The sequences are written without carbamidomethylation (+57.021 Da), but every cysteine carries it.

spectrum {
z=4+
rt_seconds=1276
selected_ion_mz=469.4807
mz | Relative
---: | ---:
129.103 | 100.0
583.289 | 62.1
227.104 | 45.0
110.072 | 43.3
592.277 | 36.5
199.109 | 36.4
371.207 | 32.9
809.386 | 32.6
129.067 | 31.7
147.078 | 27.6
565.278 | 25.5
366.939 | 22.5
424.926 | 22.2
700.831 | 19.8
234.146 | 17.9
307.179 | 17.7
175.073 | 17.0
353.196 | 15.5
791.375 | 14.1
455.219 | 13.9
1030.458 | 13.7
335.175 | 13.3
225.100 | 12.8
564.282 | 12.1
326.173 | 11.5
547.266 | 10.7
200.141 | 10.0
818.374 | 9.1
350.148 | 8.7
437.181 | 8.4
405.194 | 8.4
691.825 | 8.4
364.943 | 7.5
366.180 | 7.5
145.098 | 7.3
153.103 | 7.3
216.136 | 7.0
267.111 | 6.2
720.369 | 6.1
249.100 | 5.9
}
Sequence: SSTAKPEVEHPEPDHSK
Posterior probability: 90%
PTMs: none
Error: +7.0 ppm
Explained intensity: 78%
Fragment assignments: 234.146 y2 +SK; 371.207 y3 +H; 583.289 y5 +PD; 809.386 y7 +PE; 405.194 y7++; 700.831 y12++; 175.073 b2 +SS; 129.103 y1-H2O; 216.136 y2-H2O; 353.196 y3-H2O; 565.278 y5-H2O; 791.375 y7-H2O; 691.825 y12-H2O++; 147.078 a2; 199.109 int. PE-CO; 200.141 int. AK; 225.100 int. HS; 227.104 int. PE; 249.100 int. EH-H2O; 267.111 int. EH; 326.173 int. PEV; 350.148 int. PDH; 366.180 int. VEH; 437.181 int. PDHS; 455.219 int. PEVE; 592.277 int. PEVEH; 110.072 imm(H)

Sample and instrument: Sample species: Homo sapiens. Digestion enzyme: trypsin. Fragmentation mode: HCD.